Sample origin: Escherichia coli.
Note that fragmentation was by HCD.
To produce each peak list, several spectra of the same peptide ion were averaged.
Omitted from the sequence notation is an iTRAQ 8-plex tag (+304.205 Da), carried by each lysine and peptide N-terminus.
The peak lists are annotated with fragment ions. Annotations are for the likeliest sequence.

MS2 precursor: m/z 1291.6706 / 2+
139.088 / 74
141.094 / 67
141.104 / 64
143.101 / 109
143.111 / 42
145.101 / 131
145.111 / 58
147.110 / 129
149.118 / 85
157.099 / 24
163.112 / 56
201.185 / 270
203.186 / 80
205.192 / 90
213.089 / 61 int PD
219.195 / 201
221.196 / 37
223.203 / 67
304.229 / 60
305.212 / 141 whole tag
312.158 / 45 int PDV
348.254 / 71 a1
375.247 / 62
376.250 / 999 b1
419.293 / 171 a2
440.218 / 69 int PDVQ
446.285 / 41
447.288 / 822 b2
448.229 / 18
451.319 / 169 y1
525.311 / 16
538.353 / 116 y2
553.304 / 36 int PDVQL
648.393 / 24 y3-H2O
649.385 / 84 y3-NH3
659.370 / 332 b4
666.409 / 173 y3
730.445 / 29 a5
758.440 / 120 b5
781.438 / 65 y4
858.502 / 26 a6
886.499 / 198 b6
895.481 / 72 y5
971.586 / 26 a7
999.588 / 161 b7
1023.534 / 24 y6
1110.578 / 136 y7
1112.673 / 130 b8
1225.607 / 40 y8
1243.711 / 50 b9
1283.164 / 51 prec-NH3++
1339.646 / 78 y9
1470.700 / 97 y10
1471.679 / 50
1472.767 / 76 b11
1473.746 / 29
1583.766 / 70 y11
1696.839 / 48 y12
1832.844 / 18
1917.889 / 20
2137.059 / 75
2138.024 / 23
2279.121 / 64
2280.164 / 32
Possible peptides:
1) AAPDVQLLMNDSQNDQSK: 99%
PTMs: only the fixed ones
Elemental formula: C94[13C]14H180N30[15N]2O38S
Monoisotopic mass: 2581.3267 Da
Stretches of unproven order: P3-D4